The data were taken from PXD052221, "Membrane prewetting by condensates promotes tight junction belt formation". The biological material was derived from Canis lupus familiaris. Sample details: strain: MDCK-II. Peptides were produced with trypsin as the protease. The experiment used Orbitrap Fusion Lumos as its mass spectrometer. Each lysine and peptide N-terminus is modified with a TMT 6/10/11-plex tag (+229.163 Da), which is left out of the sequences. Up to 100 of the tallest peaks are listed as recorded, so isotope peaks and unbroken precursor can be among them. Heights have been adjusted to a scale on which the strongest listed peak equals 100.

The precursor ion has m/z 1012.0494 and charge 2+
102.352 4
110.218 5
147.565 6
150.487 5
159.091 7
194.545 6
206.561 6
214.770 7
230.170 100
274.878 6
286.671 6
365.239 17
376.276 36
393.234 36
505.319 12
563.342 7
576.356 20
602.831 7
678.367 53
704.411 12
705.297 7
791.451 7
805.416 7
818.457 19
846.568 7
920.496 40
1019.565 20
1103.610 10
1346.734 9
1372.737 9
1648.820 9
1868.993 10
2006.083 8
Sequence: YLGDIEVWNQAEK - 0.99
Modified residues: only the fixed ones
Molecular formula: C87[13C]8H145N19[15N]2O27
Peak assignments:
159.09	imm W
230.17	cleaved tag
365.24	a1
376.28	y1
393.23	b1
505.32	y2
563.34	b3
576.36	y3
678.37	b4
704.41	y4
791.45	b5
818.46	y5
920.50	b6
1019.57	b7
1103.61	y7